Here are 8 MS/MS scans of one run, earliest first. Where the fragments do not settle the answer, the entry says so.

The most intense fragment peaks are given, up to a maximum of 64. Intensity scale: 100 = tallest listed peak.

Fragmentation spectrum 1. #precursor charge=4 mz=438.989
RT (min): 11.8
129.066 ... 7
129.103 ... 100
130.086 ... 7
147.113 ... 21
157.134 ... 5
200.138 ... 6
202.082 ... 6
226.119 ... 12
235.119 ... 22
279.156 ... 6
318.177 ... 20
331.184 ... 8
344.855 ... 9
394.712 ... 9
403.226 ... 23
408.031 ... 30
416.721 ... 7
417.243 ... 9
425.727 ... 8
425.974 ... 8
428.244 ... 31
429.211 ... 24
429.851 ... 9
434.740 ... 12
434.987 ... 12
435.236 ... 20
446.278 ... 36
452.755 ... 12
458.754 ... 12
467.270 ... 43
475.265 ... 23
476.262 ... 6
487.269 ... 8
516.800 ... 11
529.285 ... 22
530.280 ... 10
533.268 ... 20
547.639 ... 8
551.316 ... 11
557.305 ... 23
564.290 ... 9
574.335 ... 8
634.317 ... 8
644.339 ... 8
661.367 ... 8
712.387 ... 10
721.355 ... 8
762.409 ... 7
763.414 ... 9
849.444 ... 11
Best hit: KNSKPHIQVSTSQGNK, 0.90
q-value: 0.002
Protein match: Endoplasmic reticulum chaperone BIP (NEZAVI_LOCUS11032, A0A9P0HHD9)
Measured neutral mass: 1751.927 Da
Annotated peaks:
129.066 ... 7 ?
129.103 ... 100 y1-H2O
130.086 ... 7 y1-NH3
147.113 ... 21 y1
157.134 ... 5 ?
200.138 ... 6 ?
202.082 ... 6 ?
226.119 ... 12 b2-NH3
235.119 ... 22 ?
279.156 ... 6 ?
318.177 ... 20 y3
331.184 ... 8 ?
344.855 ... 9 ?
394.712 ... 9 ?
403.226 ... 23 ?
408.031 ... 30 ?
416.721 ... 7 ?
417.243 ... 9 ?
425.727 ... 8 ?
425.974 ... 8 ?
428.244 ... 31 ?
429.211 ... 24 y4-NH3
429.851 ... 9 ?
434.740 ... 12 ?
434.987 ... 12 ?
435.236 ... 20 ?
446.278 ... 36 ?
452.755 ... 12 ?
458.754 ... 12 b8-NH3++
467.270 ... 43 b8++
475.265 ... 23 y13+++
476.262 ... 6 int. PHIQ
487.269 ... 8 ?
516.800 ... 11 b9++
529.285 ... 22 ?
530.280 ... 10 ?
533.268 ... 20 y5
547.639 ... 8 ?
551.316 ... 11 b10-H2O++
557.305 ... 23 ?
564.290 ... 9 ?
574.335 ... 8 ?
634.317 ... 8 y6
644.339 ... 8 ?
661.367 ... 8 ?
712.387 ... 10 y13++
721.355 ... 8 y7
762.409 ... 7 ?
763.414 ... 9 ?
849.444 ... 11 ?

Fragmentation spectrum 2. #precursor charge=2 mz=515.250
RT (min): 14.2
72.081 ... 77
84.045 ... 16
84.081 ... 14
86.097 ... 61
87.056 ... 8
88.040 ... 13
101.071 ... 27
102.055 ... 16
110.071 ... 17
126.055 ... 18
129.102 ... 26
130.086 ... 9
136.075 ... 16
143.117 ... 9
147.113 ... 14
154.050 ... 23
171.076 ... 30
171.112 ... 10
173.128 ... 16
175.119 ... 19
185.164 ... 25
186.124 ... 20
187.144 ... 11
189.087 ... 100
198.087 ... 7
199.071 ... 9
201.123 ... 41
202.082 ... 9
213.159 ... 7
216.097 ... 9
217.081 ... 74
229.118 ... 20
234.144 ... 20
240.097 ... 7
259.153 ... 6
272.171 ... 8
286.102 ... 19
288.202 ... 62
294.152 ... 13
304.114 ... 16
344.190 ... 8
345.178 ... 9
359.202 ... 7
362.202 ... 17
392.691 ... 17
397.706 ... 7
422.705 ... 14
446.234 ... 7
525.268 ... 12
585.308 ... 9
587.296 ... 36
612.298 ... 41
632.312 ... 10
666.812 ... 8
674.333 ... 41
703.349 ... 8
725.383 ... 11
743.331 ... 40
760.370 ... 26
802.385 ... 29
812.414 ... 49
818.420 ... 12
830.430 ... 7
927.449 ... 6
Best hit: SESLSYQSK selected as M+1, 0.99
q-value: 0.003
Protein match: Longin domain-containing protein (NEZAVI_LOCUS5958, A0A9P0MLE8)
Measured neutral mass: 1028.485 Da (M+1 peak)
Annotated peaks:
72.081 ... 77 ?
84.045 ... 16 imm(E-H2O)
84.081 ... 14 imm(K-NH3)
86.097 ... 61 imm(L/I)
87.056 ... 8 ?
88.040 ... 13 ?
101.071 ... 27 imm(Q)
102.055 ... 16 imm(E)
110.071 ... 17 ?
126.055 ... 18 ?
129.102 ... 26 y1-H2O
130.086 ... 9 y1-NH3
136.075 ... 16 imm(Y)
143.117 ... 9 ?
147.113 ... 14 y1
154.050 ... 23 ?
171.076 ... 30 ?
171.112 ... 10 ?
173.128 ... 16 ?
175.119 ... 19 ?
185.164 ... 25 ?
186.124 ... 20 ?
187.144 ... 11 ?
189.087 ... 100 a2
198.087 ... 7 ?
199.071 ... 9 b2-H2O
201.123 ... 41 ?
202.082 ... 9 ?
213.159 ... 7 ?
216.097 ... 9 ?
217.081 ... 74 b2
229.118 ... 20 ?
234.144 ... 20 y2
240.097 ... 7 ?
259.153 ... 6 ?
272.171 ... 8 ?
286.102 ... 19 b3-H2O
288.202 ... 62 ?
294.152 ... 13 ?
304.114 ... 16 b3
344.190 ... 8 y3-H2O
345.178 ... 9 y3-NH3
359.202 ... 7 ?
362.202 ... 17 y3
392.691 ... 17 ?
397.706 ... 7 y7-H2O++
422.705 ... 14 ?
446.234 ... 7 ?
525.268 ... 12 y4
585.308 ... 9 ?
587.296 ... 36 ?
612.298 ... 41 y5
632.312 ... 10 ?
666.812 ... 8 ?
674.333 ... 41 ?
703.349 ... 8 ?
725.383 ... 11 y6
743.331 ... 40 ?
760.370 ... 26 ?
802.385 ... 29 ?
812.414 ... 49 y7
818.420 ... 12 ?
830.430 ... 7 ?
927.449 ... 6 ?

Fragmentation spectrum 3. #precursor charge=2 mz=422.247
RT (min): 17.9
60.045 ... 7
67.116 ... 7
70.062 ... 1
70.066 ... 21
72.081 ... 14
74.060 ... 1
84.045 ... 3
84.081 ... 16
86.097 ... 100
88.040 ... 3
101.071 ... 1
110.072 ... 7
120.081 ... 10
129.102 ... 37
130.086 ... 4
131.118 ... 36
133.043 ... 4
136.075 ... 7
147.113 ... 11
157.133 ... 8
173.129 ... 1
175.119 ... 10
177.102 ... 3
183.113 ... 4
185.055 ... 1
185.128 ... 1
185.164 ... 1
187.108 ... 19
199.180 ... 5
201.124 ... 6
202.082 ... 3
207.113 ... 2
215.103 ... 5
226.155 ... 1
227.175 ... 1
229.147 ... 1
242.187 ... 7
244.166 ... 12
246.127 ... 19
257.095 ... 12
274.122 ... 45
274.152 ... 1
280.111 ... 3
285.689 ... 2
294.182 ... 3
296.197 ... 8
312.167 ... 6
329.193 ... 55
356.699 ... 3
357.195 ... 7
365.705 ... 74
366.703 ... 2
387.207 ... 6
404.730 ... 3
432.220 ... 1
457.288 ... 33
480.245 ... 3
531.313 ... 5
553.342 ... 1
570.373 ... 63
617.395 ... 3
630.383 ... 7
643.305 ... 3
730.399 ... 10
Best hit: LC[+57.0215]LKPGR, 0.95
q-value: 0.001
Protein match: Large ribosomal subunit protein uL13 (NEZAVI_LOCUS10920, A0A9P0MSU1)
Measured neutral mass: 842.479 Da
Annotated peaks:
60.045 ... 7 ?
67.116 ... 7 ?
70.062 ... 1 ?
70.066 ... 21 imm(P)
72.081 ... 14 ?
74.060 ... 1 ?
84.045 ... 3 ?
84.081 ... 16 imm(K-NH3)
86.097 ... 100 imm(L/I)
88.040 ... 3 ?
101.071 ... 1 ?
110.072 ... 7 ?
120.081 ... 10 ?
129.102 ... 37 ?
130.086 ... 4 ?
131.118 ... 36 ?
133.043 ... 4 imm(C(cam))
136.075 ... 7 ?
147.113 ... 11 ?
157.133 ... 8 ?
173.129 ... 1 ?
175.119 ... 10 y1
177.102 ... 3 ?
183.113 ... 4 ?
185.055 ... 1 ?
185.128 ... 1 ?
185.164 ... 1 ?
187.108 ... 19 ?
199.180 ... 5 ?
201.124 ... 6 ?
202.082 ... 3 ?
207.113 ... 2 ?
215.103 ... 5 ?
226.155 ... 1 int. KP
227.175 ... 1 ?
229.147 ... 1 y4++
242.187 ... 7 int. LK
244.166 ... 12 ?
246.127 ... 19 a2
257.095 ... 12 ?
274.122 ... 45 b2
274.152 ... 1 ?
280.111 ... 3 ?
285.689 ... 2 y5++
294.182 ... 3 ?
296.197 ... 8 ?
312.167 ... 6 y3-NH3
329.193 ... 55 y3
356.699 ... 3 ?
357.195 ... 7 y6-NH3++
365.705 ... 74 y6++
366.703 ... 2 ?
387.207 ... 6 b3
404.730 ... 3 ?
432.220 ... 1 ?
457.288 ... 33 y4
480.245 ... 3 ?
531.313 ... 5 ?
553.342 ... 1 y5-NH3
570.373 ... 63 y5
617.395 ... 3 ?
630.383 ... 7 ?
643.305 ... 3 ?
730.399 ... 10 y6

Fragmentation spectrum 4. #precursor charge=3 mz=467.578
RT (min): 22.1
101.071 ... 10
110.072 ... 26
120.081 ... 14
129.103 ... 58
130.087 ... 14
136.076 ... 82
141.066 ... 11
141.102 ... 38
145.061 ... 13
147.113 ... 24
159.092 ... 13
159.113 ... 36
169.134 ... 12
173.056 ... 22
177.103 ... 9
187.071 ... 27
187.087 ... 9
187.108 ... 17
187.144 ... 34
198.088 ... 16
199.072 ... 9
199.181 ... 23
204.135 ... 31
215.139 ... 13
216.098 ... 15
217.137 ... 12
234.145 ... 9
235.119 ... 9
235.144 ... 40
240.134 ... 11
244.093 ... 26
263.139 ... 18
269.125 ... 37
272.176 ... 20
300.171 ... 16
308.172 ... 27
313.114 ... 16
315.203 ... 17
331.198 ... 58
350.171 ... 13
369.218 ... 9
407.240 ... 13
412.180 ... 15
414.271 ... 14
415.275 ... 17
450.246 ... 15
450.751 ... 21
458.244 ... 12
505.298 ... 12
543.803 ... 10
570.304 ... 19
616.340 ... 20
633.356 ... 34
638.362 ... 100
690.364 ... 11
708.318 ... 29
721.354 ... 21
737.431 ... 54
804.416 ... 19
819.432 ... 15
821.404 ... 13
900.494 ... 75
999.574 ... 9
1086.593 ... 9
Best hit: AN[+0.9840]GASVYVGIHPSK, 0.98
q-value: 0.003
Protein match: KOW domain-containing protein (NEZAVI_LOCUS930, A0A9P0GVL9)
Measured neutral mass: 1399.712 Da
Annotated peaks:
101.071 ... 10 ?
110.072 ... 26 imm(H)
120.081 ... 14 ?
129.103 ... 58 y1-H2O
130.087 ... 14 y1-NH3
136.076 ... 82 imm(Y)
141.066 ... 11 ?
141.102 ... 38 ?
145.061 ... 13 int. N[+0.9840]G-CO
147.113 ... 24 y1
159.092 ... 13 ?
159.113 ... 36 int. SV-CO
169.134 ... 12 ?
173.056 ... 22 int. N[+0.9840]G
177.103 ... 9 ?
187.071 ... 27 b2
187.087 ... 9 ?
187.108 ... 17 int. SV
187.144 ... 34 ?
198.088 ... 16 ?
199.072 ... 9 ?
199.181 ... 23 ?
204.135 ... 31 ?
215.139 ... 13 ?
216.098 ... 15 a3
217.137 ... 12 ?
234.145 ... 9 y2
235.119 ... 9 int. HP
235.144 ... 40 int. VY-CO
240.134 ... 11 ?
244.093 ... 26 b3
263.139 ... 18 int. VY
269.125 ... 37 ?
272.176 ... 20 ?
300.171 ... 16 ?
308.172 ... 27 int. GIH
313.114 ... 16 ?
315.203 ... 17 ?
331.198 ... 58 y3
350.171 ... 13 int. SVY
369.218 ... 9 y7++
407.240 ... 13 int. VGIH
412.180 ... 15 ?
414.271 ... 14 ?
415.275 ... 17 ?
450.246 ... 15 y4-H2O
450.751 ... 21 y8++
458.244 ... 12 ?
505.298 ... 12 ?
543.803 ... 10 y10++
570.304 ... 19 ?
616.340 ... 20 ?
633.356 ... 34 ?
638.362 ... 100 y6
690.364 ... 11 ?
708.318 ... 29 ?
721.354 ... 21 ?
737.431 ... 54 y7
804.416 ... 19 ?
819.432 ... 15 ?
821.404 ... 13 ?
900.494 ... 75 y8
999.574 ... 9 ?
1086.593 ... 9 y10

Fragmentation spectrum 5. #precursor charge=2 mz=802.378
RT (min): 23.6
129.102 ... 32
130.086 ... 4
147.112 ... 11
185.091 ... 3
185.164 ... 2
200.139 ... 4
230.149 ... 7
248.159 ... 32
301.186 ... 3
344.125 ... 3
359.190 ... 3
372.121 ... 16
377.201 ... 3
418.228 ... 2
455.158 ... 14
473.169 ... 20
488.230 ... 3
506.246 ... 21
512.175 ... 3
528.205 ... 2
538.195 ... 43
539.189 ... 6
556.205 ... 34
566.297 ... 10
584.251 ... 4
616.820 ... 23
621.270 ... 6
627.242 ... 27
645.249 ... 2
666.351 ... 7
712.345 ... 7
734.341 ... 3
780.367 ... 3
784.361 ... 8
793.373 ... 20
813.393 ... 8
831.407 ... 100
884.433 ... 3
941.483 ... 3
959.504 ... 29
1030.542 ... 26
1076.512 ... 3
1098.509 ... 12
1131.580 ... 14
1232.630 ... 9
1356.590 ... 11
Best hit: C[+39.9949]EVTTAKPLDEETK, 0.75
Measured neutral mass: 1602.741 Da
Annotated peaks:
129.102 ... 32 y1-H2O
130.086 ... 4 y1-NH3
147.112 ... 11 y1
185.091 ... 3 ?
185.164 ... 2 ?
200.139 ... 4 int. AK
230.149 ... 7 y2-H2O
248.159 ... 32 y2
301.186 ... 3 int. TAK
344.125 ... 3 a3
359.190 ... 3 y3-H2O
372.121 ... 16 b3
377.201 ... 3 y3
418.228 ... 2 ?
455.158 ... 14 b4-H2O
473.169 ... 20 b4
488.230 ... 3 y4-H2O
506.246 ... 21 y4
512.175 ... 3 ?
528.205 ... 2 ?
538.195 ... 43 ?
539.189 ... 6 ?
556.205 ... 34 b5-H2O
566.297 ... 10 y10++
584.251 ... 4 int. PLDEE
616.820 ... 23 y11++
621.270 ... 6 y5
627.242 ... 27 b6-H2O
645.249 ... 2 b6
666.351 ... 7 y12++
712.345 ... 7 ?
734.341 ... 3 ?
780.367 ... 3 ?
784.361 ... 8 ?
793.373 ... 20 parent-H2O++
813.393 ... 8 y7-H2O
831.407 ... 100 y7
884.433 ... 3 ?
941.483 ... 3 y8-H2O
959.504 ... 29 y8
1030.542 ... 26 y9
1076.512 ... 3 ?
1098.509 ... 12 b10
1131.580 ... 14 y10
1232.630 ... 9 y11
1356.590 ... 11 b12

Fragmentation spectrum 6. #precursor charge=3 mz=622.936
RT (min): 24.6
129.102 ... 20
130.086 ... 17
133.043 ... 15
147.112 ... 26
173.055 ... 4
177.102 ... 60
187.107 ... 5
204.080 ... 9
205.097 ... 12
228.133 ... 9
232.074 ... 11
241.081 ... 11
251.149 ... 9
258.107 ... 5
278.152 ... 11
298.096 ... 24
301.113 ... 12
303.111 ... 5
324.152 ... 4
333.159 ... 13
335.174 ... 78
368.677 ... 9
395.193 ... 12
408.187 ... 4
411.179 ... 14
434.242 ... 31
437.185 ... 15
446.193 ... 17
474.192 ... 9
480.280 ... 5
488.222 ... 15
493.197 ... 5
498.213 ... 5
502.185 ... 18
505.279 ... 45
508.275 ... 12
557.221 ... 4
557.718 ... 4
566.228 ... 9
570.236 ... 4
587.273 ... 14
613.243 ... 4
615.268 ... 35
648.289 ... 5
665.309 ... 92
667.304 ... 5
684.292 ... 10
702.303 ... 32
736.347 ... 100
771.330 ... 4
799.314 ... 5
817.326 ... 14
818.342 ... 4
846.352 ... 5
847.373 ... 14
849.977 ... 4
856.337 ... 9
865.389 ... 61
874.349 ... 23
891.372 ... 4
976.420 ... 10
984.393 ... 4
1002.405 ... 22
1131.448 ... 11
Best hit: GFC[+57.0215]HLSN[+0.9840]GQEAC[+57.0215]AVGMK, 0.99
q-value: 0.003
Protein match: Pyruvate dehydrogenase E1 component subunit alpha (NEZAVI_LOCUS13972, A0A9P0MVI2)
Measured neutral mass: 1865.786 Da
Annotated peaks:
129.102 ... 20 y1-H2O
130.086 ... 17 y1-NH3
133.043 ... 15 imm(C(cam))
147.112 ... 26 y1
173.055 ... 4 int. N[+0.9840]G
177.102 ... 60 a2
187.107 ... 5 ?
204.080 ... 9 int. AC[+57.0215]-CO
205.097 ... 12 b2
228.133 ... 9 int. AVG
232.074 ... 11 int. AC[+57.0215]
241.081 ... 11 ?
251.149 ... 9 int. HL
258.107 ... 5 int. QE
278.152 ... 11 y2
298.096 ... 24 int. C[+57.0215]H
301.113 ... 12 int. N[+0.9840]GQ
303.111 ... 5 int. AC[+57.0215]A
324.152 ... 4 ?
333.159 ... 13 y6++
335.174 ... 78 y3
368.677 ... 9 y7++
395.193 ... 12 ?
408.187 ... 4 ?
411.179 ... 14 int. C[+57.0215]HL
434.242 ... 31 y4
437.185 ... 15 ?
446.193 ... 17 ?
474.192 ... 9 a4
480.280 ... 5 ?
488.222 ... 15 y9-H2O++
493.197 ... 5 b9-NH3++
498.213 ... 5 int. C[+57.0215]HLS
502.185 ... 18 b4
505.279 ... 45 y5
508.275 ... 12 ?
557.221 ... 4 b10-H2O++
557.718 ... 4 b10-NH3++
566.228 ... 9 b10++
570.236 ... 4 ?
587.273 ... 14 a5
613.243 ... 4 ?
615.268 ... 35 b5
648.289 ... 5 y6-NH3
665.309 ... 92 y6
667.304 ... 5 ?
684.292 ... 10 b6-H2O
702.303 ... 32 b6
736.347 ... 100 y7
771.330 ... 4 ?
799.314 ... 5 b7-H2O
817.326 ... 14 b7
818.342 ... 4 ?
846.352 ... 5 a8
847.373 ... 14 y8-H2O
849.977 ... 4 ?
856.337 ... 9 b8-H2O
865.389 ... 61 y8
874.349 ... 23 b8
891.372 ... 4 ?
976.420 ... 10 y9-NH3
984.393 ... 4 b9-H2O
1002.405 ... 22 b9
1131.448 ... 11 b10

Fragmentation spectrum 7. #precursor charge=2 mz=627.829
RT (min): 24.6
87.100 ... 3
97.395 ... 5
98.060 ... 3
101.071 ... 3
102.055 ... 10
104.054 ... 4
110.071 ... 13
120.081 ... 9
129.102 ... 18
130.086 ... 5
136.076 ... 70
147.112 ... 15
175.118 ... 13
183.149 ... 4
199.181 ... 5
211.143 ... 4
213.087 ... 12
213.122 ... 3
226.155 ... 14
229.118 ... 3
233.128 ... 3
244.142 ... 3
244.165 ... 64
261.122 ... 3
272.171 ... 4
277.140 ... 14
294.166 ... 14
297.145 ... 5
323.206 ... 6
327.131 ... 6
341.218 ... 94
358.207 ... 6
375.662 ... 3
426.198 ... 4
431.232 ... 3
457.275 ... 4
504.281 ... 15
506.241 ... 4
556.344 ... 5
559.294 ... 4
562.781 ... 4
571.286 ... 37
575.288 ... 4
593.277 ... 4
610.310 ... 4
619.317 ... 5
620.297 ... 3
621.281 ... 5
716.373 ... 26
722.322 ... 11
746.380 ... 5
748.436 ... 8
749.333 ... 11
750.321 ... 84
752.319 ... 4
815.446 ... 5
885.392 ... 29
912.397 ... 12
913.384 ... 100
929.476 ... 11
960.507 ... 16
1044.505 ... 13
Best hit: LPDNVC[+57.0215]VVNPK, 0.99
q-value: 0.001
Protein match: 40S ribosomal protein S3 (NEZAVI_LOCUS4029, A0A9P0GZE3)
Measured neutral mass: 1253.643 Da
Annotated peaks:
87.100 ... 3 ?
97.395 ... 5 ?
98.060 ... 3 ?
101.071 ... 3 ?
102.055 ... 10 ?
104.054 ... 4 ?
110.071 ... 13 ?
120.081 ... 9 ?
129.102 ... 18 y1-H2O
130.086 ... 5 y1-NH3
136.076 ... 70 ?
147.112 ... 15 y1
175.118 ... 13 ?
183.149 ... 4 a2
199.181 ... 5 ?
211.143 ... 4 b2
213.087 ... 12 ?
213.122 ... 3 ?
226.155 ... 14 y2-H2O
229.118 ... 3 ?
233.128 ... 3 ?
244.142 ... 3 ?
244.165 ... 64 y2
261.122 ... 3 ?
272.171 ... 4 ?
277.140 ... 14 ?
294.166 ... 14 ?
297.145 ... 5 ?
323.206 ... 6 ?
327.131 ... 6 int. PDN
341.218 ... 94 ?
358.207 ... 6 y3
375.662 ... 3 ?
426.198 ... 4 int. PDNV
431.232 ... 3 ?
457.275 ... 4 y4
504.281 ... 15 ?
506.241 ... 4 ?
556.344 ... 5 y5
559.294 ... 4 ?
562.781 ... 4 ?
571.286 ... 37 y10++
575.288 ... 4 ?
593.277 ... 4 ?
610.310 ... 4 ?
619.317 ... 5 parent-NH3++
620.297 ... 3 ?
621.281 ... 5 ?
716.373 ... 26 y6
722.322 ... 11 ?
746.380 ... 5 ?
748.436 ... 8 ?
749.333 ... 11 ?
750.321 ... 84 ?
752.319 ... 4 ?
815.446 ... 5 y7
885.392 ... 29 ?
912.397 ... 12 ?
913.384 ... 100 ?
929.476 ... 11 y8
960.507 ... 16 ?
1044.505 ... 13 y9

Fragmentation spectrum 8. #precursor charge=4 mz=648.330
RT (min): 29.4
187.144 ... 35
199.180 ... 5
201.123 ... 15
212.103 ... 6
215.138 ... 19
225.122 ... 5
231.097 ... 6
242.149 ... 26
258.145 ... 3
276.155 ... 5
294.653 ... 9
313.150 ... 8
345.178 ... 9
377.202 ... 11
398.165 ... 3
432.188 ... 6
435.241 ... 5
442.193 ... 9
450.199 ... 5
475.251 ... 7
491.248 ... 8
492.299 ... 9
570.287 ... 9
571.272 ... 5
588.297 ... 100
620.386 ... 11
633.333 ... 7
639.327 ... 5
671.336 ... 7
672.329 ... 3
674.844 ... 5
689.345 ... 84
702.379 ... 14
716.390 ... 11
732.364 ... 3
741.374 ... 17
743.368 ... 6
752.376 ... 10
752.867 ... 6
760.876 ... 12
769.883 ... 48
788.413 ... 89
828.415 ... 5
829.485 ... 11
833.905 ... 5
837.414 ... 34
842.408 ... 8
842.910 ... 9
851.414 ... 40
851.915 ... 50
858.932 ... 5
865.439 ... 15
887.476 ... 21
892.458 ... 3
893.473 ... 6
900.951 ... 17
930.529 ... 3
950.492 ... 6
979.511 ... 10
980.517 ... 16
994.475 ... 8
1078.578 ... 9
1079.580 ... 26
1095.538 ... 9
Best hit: LQLHKPGENFTTDGYVVTPNTEK selected as M+2, 0.99
Protein match: glutamine--tRNA ligase (NEZAVI_LOCUS9727, A0A9P0HEG5)
Measured neutral mass: 2589.291 Da (M+2 peak)
Annotated peaks:
187.144 ... 35 ?
199.180 ... 5 ?
201.123 ... 15 int. VT
212.103 ... 6 int. PN
215.138 ... 19 ?
225.122 ... 5 b2-NH3
231.097 ... 6 int. TE
242.149 ... 26 b2
258.145 ... 3 y2-H2O
276.155 ... 5 y2
294.653 ... 9 y5++
313.150 ... 8 int. TPN
345.178 ... 9 y6++
377.202 ... 11 y3
398.165 ... 3 int. PGEN
432.188 ... 6 ?
435.241 ... 5 y8-H2O++
442.193 ... 9 int. PNTE
450.199 ... 5 ?
475.251 ... 7 ?
491.248 ... 8 y4
492.299 ... 9 ?
570.287 ... 9 y5-H2O
571.272 ... 5 y5-NH3
588.297 ... 100 y5
620.386 ... 11 b5
633.333 ... 7 b11++
639.327 ... 5 ?
671.336 ... 7 y6-H2O
672.329 ... 3 ?
674.844 ... 5 ?
689.345 ... 84 y6
702.379 ... 14 ?
716.390 ... 11 ?
732.364 ... 3 b13-H2O++
741.374 ... 17 b13++
743.368 ... 6 ?
752.376 ... 10 ?
752.867 ... 6 ?
760.876 ... 12 b14-H2O++
769.883 ... 48 b14++
788.413 ... 89 y7
828.415 ... 5 ?
829.485 ... 11 ?
833.905 ... 5 ?
837.414 ... 34 ?
842.408 ... 8 b15-H2O++
842.910 ... 9 b15-NH3++
851.414 ... 40 b15++
851.915 ... 50 b15++ iso1
858.932 ... 5 ?
865.439 ... 15 ?
887.476 ... 21 y8
892.458 ... 3 ?
893.473 ... 6 ?
900.951 ... 17 b16++
930.529 ... 3 ?
950.492 ... 6 b17++
979.511 ... 10 ?
980.517 ... 16 ?
994.475 ... 8 ?
1078.578 ... 9 ?
1079.580 ... 26 ?
1095.538 ... 9 ?

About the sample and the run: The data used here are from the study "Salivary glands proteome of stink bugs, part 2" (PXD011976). The analysed material came from Nezara viridula. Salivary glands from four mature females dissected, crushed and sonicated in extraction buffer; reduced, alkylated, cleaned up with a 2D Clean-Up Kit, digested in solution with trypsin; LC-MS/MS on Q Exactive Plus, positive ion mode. Sample conditions: material: salivary glands; sex and stage: mature female; extract: soluble protein extract, trypsin digest. Peptides were produced with trypsin as the protease. Data were collected on Q Exactive Plus.